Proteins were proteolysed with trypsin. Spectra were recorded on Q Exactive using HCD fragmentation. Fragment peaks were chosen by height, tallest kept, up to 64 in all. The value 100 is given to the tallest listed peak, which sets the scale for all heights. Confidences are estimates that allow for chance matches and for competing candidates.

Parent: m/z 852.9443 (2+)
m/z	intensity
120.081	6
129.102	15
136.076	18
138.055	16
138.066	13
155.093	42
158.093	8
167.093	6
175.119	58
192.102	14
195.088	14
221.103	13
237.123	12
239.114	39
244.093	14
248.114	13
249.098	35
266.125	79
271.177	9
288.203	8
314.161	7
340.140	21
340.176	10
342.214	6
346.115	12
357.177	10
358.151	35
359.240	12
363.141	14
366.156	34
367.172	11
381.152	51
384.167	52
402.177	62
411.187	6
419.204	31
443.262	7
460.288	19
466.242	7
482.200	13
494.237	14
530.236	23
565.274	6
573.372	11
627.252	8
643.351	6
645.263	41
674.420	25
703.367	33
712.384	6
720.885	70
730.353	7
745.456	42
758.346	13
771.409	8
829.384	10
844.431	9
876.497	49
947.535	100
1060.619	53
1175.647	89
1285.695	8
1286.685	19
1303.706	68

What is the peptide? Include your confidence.
YTHQDIAMATITALR (firm)

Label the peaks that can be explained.
- 175.119: y1
- 288.203: y2
- 359.240: y3
- 460.288: y4
- 573.372: y5
- 674.420: y6
- 745.456: y7
- 876.497: y8
- 947.535: y9
- 1060.619: y10
- 1175.647: y11
- 1303.706: y12
- 720.885: y13++
- 771.409: y14++
- 402.177: b3
- 530.236: b4
- 645.263: b5
- 758.346: b6
- 829.384: b7
- 158.093: y1-NH3
- 271.177: y2-NH3
- 342.214: y3-NH3
- 443.262: y4-NH3
- 1285.695: y12-H2O
- 1286.685: y12-NH3
- 643.351: y12-H2O++
- 384.167: b3-H2O
- 627.252: b5-H2O
- 237.123: a2
- 730.353: a6
- 844.431: precursor-NH3++
- 221.103: int. TH-H2O
- 239.114: int. TH
- 244.093: int. QD
- 266.125: int. HQ
- 357.177: int. QDI
- 367.172: int. THQ
- 381.152: int. HQD
- 482.200: int. THQD
- 494.237: int. HQDI
- 136.076: imm Y

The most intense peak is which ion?
m/z 947.535: y9, the last 9 residues (AMATITALR), charge 1+.

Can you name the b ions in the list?
b3, b4, b5, b6 and b7.